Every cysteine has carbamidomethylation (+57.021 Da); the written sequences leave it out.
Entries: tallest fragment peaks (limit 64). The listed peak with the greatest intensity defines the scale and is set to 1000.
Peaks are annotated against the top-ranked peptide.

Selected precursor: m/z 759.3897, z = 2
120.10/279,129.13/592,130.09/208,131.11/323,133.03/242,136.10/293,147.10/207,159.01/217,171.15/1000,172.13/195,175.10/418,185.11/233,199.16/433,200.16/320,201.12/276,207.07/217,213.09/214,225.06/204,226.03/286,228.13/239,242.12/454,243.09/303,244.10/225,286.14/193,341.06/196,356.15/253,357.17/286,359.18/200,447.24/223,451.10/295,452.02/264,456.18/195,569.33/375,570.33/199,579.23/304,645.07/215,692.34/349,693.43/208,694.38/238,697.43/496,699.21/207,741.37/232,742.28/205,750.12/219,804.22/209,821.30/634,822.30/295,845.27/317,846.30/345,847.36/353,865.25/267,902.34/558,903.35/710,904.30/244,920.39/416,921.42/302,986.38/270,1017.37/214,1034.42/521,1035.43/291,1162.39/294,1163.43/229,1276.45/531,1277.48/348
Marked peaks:
175.10: y1 +R
451.10: y3 +FE
579.23: y4 +Q
692.34: y5 +L
821.30: y6 +E
920.39: y7 +V
1034.42: y8 +N
1162.39: y9 +Q
1276.45: y10 +N
242.12: b2 +LQ
356.15: b3 +N
697.43: b6 +QNV
286.14: y2-H2O
225.06: b2-NH3
456.18: a4
750.12: precursor-H2O++
120.10: Imm-F
822.30: y6 isotope
921.42: y7 isotope
1035.43: y8 isotope
1163.43: y9 isotope
1277.48: y10 isotope
Proposed peptides:
1. LQNQNVELQFER - 99%
Chemical formula: C65H104N20O22; Theoretical neutral mass: 1516.7634 Da; Matched intensity: 37%; Cleavages seen: 9 of 11; From protein: Uncharacterized protein (A0A913WV04); Location: 608-619; Taxon: Exaiptasia diaphana; Neutral mass: 1516.765 Da

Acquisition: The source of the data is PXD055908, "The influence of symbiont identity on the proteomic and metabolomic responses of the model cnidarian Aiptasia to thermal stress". Sample organism: Exaiptasia diaphana. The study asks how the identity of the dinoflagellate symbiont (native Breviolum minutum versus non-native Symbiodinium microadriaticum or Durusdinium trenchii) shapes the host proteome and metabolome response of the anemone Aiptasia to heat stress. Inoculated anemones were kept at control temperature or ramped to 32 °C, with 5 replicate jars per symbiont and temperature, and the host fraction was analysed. The proteins had been digested by trypsin. Peptides were fragmented with HCD and the spectra were recorded on Orbitrap Fusion Lumos. Fragment masses are of low resolution, good to about 0.5 m/z.